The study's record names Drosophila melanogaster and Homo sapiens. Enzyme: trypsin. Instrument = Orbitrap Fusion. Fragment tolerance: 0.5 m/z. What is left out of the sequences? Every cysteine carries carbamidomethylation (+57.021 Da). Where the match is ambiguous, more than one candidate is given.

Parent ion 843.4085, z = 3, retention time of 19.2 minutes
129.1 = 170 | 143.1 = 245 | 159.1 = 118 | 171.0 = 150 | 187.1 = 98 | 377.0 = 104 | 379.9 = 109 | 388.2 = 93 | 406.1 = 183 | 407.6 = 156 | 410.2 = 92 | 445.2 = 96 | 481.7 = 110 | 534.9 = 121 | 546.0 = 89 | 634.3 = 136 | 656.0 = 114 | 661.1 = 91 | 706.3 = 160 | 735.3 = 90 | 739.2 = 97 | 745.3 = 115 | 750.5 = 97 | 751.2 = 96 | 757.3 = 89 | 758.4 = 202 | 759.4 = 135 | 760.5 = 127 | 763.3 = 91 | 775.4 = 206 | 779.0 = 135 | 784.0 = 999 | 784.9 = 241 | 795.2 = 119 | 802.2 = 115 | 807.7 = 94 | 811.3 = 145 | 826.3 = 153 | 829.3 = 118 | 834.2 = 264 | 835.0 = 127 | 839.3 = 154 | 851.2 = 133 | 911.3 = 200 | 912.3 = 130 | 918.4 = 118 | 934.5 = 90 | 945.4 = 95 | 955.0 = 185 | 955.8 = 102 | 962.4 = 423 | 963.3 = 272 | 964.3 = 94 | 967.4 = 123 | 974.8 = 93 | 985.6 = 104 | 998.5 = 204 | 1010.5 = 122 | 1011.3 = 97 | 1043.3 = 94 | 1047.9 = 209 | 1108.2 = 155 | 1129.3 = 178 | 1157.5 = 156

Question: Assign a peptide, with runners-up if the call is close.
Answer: AVAAQHQQQPPTNFVYNVESGDK, probability 0.99

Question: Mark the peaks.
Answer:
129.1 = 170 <y1-H2O> | 143.1 = 245 <a2> | 159.1 = 118 <?> | 171.0 = 150 <b2> | 187.1 = 98 <?> | 377.0 = 104 <?> | 379.9 = 109 <?> | 388.2 = 93 <?> | 406.1 = 183 <y4> | 407.6 = 156 <?> | 410.2 = 92 <?> | 445.2 = 96 <?> | 481.7 = 110 <b9 2+> | 534.9 = 121 <?> | 546.0 = 89 <?> | 634.3 = 136 <y6> | 656.0 = 114 <?> | 661.1 = 91 <?> | 706.3 = 160 <b7> | 735.3 = 90 <y13 2+> | 739.2 = 97 <?> | 745.3 = 115 <?> | 750.5 = 97 <?> | 751.2 = 96 <?> | 757.3 = 89 <?> | 758.4 = 202 <?> | 759.4 = 135 <?> | 760.5 = 127 <?> | 763.3 = 91 <?> | 775.4 = 206 <?> | 779.0 = 135 <?> | 784.0 = 999 <y14 2+> | 784.9 = 241 <?> | 795.2 = 119 <?> | 802.2 = 115 <?> | 807.7 = 94 <?> | 811.3 = 145 <?> | 826.3 = 153 <?> | 829.3 = 118 <?> | 834.2 = 264 <?> | 835.0 = 127 <?> | 839.3 = 154 <?> | 851.2 = 133 <?> | 911.3 = 200 <y8> | 912.3 = 130 <y8 isotope> | 918.4 = 118 <?> | 934.5 = 90 <?> | 945.4 = 95 <b9-NH3> | 955.0 = 185 <?> | 955.8 = 102 <?> | 962.4 = 423 <b9> | 963.3 = 272 <b9 isotope> | 964.3 = 94 <?> | 967.4 = 123 <?> | 974.8 = 93 <?> | 985.6 = 104 <?> | 998.5 = 204 <?> | 1010.5 = 122 <y9> | 1011.3 = 97 <y9 isotope> | 1043.3 = 94 <?> | 1047.9 = 209 <?> | 1108.2 = 155 <?> | 1129.3 = 178 <?> | 1157.5 = 156 <y10>

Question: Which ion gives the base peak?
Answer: m/z 784.0 is assigned as y14 2+, that is, the last 14 residues (PPTNFVYNVESGDK), charge 2+.

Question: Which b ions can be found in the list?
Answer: b2, b7 and b9.